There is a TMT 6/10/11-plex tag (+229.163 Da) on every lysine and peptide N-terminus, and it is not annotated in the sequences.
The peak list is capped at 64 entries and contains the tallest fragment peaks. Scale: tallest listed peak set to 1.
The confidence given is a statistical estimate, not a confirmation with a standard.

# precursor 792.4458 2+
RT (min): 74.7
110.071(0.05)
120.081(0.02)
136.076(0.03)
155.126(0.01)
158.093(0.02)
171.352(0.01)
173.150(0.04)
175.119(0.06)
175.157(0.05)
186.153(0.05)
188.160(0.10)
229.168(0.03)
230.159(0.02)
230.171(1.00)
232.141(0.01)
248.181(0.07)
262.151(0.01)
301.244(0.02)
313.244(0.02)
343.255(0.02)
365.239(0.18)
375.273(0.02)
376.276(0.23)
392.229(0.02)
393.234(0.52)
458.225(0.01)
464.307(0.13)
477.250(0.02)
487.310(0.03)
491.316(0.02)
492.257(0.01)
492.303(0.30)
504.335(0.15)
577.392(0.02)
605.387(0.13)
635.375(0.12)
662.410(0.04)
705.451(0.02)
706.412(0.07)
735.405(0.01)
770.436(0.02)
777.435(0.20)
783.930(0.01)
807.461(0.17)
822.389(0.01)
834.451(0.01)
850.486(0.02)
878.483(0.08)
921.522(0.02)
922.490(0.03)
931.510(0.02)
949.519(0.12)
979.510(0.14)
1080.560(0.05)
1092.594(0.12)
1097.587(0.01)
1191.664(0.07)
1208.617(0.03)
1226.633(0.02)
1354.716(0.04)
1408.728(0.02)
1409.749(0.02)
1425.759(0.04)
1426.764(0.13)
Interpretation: YVLGDTAMQK
Match confidence: confident
Next best: none
Mods: only the fixed ones; Molecular formula: C65[13C]8H120N14[15N]2O20S; Monoisotopic mass: 1582.8795 Da; Precursor error: -1.5 ppm; Matched intensity: 79%; Cleavages seen: 9 of 9; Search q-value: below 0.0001; Protein: Ubiquitin-like modifier-activating enzyme 6 (UBA6, A0AVT1); Precursor neutral mass: 1582.877 Da; Residues the ladder does not order: none
Matched peaks: {"y1": 376.276, "y2": 504.335, "y3": 635.375, "y4": 706.412, "y5": 807.461, "y6": 922.490, "y7": 979.510, "y8": 1092.594, "y9": 1191.664, "b1": 393.234, "b2": 492.303, "b3": 605.387, "b4": 662.410, "b5": 777.435, "b6": 878.483, "b7": 949.519, "b8": 1080.560, "b9": 1208.617, "y2-NH3": 487.310, "b7-H2O": 931.510, "a1": 365.239, "a2": 464.307, "a3": 577.392, "a6": 850.486, "a7": 921.522, "p-NH3^2": 783.930, "immonium Y": 136.076, "intact tag": 230.171}

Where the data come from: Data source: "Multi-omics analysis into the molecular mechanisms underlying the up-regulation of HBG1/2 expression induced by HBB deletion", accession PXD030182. Taxon: Homo sapiens. Sample conditions: strain: HUDEP2; material: cells; mixed conditions: wild type and HBB knockout. Digestion: trypsin. Acquisition details: instrument LTQ Orbitrap, fragmentation HCD.